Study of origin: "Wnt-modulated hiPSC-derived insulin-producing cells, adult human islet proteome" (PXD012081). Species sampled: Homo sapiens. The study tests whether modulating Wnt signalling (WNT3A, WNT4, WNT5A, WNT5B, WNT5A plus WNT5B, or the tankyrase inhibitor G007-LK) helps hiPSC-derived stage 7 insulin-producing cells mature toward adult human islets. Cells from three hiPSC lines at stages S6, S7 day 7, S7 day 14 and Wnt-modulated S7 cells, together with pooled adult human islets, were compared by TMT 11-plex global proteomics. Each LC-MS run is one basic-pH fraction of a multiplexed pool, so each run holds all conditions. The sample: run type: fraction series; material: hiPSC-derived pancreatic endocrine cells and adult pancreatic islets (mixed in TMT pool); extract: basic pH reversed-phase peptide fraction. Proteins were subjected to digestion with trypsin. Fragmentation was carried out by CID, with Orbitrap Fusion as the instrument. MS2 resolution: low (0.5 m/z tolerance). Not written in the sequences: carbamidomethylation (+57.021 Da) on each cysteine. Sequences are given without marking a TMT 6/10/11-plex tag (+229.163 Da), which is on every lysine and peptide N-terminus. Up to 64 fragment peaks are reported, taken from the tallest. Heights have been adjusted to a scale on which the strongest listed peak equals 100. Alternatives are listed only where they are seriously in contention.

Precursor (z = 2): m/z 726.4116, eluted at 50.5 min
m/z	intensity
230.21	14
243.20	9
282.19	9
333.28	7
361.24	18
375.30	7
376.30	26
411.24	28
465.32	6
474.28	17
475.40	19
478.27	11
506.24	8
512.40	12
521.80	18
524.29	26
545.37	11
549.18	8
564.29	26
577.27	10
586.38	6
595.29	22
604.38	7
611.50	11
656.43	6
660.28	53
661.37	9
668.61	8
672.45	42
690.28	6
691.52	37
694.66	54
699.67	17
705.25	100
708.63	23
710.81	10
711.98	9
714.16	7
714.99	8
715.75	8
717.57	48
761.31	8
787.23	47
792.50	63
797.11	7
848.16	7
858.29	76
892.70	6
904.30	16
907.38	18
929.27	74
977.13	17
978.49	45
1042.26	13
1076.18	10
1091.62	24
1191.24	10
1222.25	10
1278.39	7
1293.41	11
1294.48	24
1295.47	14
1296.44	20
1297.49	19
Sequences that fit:
- MIADTSEVK - 99%
Mass error: -1.4 ppm | Bond coverage: 8 of 8 | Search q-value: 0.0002 | Protein: Protein mab-21-like 2 (MAB21L2, Q9Y586) | Residues: 151-159 | Protein's organism: Homo sapiens | Order not fixed by the main ion series: none
Fragment ions: 792.50 [y5] | 660.28 [b4] | 717.57 [precursor-H2O 2+] | 978.49 [y7] | 691.52 [y4] | 376.30 [y1] | 1091.62 [y8] | 475.40 [y2] | 361.24 [b1] | 907.38 [y6] | 474.28 [b2] | 545.37 [b3] | 661.37 [b4 isotope] | 761.31 [b5] | 604.38 [y3] | 333.28 [a1] | 586.38 [y3-H2O]